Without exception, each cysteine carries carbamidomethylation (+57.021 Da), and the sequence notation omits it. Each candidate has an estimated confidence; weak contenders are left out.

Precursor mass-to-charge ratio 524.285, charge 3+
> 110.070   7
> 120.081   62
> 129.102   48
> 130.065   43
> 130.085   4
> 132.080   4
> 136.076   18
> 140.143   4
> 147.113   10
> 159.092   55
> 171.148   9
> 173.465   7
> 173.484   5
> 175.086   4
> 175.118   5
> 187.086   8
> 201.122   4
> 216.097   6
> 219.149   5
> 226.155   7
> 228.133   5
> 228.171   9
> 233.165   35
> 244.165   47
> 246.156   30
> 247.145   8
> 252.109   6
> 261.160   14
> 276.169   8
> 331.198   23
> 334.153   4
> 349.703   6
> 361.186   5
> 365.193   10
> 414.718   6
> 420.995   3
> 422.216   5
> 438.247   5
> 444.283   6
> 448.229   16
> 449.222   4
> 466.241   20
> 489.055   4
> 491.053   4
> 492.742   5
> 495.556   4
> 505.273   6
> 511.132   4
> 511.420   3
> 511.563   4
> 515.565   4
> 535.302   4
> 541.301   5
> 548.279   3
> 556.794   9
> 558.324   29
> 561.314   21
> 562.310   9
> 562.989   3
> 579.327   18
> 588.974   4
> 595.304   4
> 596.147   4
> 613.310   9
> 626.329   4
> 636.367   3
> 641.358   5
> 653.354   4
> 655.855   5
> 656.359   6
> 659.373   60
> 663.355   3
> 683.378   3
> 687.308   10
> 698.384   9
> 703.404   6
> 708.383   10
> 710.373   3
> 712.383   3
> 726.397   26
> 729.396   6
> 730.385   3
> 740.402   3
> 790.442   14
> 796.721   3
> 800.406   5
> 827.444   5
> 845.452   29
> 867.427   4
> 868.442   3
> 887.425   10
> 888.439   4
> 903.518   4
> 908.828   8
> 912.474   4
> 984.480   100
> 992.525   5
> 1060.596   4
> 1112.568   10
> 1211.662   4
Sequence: INHTIFWTNLSPK (confidence 0.99)
Share of listed intensity explained: 55%; Backbone bonds with an ion: 11 of 12; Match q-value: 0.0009; Source protein: Superoxide dismutase [Mn], mitochondrial (Sod2, P09671); Protein positions: 96-108; Organism: Mus musculus; Observed mass: 1569.833 Da; Peptide ends: one end was not made by the enzyme; Residues the ladder does not order: I1-N2
Fragment matches:
147.11 y1
244.17 y2
331.20 y3
444.28 y4
558.32 y5
659.37 y6
845.45 y7
992.53 y8
228.13 b2
365.19 b3
466.24 b4
579.33 b5
726.40 b6
912.47 b7
129.10 y1-H2O
130.09 y1-NH3
226.16 y2-H2O
541.30 y5-NH3
641.36 y6-H2O
827.44 y7-H2O
414.72 y7-NH3++
663.36 y11-H2O++
448.23 b4-H2O
561.31 b5-H2O
708.38 b6-H2O
438.25 a4
201.12 LS internal
216.10 TN internal
233.17 IF-CO internal
252.11 NH internal
261.16 IF internal
334.15 FW internal
110.07 immonium H
120.08 immonium F
159.09 immonium W

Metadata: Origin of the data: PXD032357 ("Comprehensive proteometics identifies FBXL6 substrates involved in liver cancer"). Sample: Mus musculus. The study asks how FBXL6 overexpression in hepatocytes drives hepatocellular carcinoma by profiling ubiquitinated proteins. Liver tissues were compared: normal liver, tumour-adjacent tissue and HCC tumours from Fbxl6 LSL;Alb-Cre and Alb-Cre mice, with two replicates per tissue group. The sample: material: liver tissue; health: tumour-adjacent tissue. Proteolysis was carried out with trypsin. Fragment spectra were generated by HCD and measured on Orbitrap Fusion.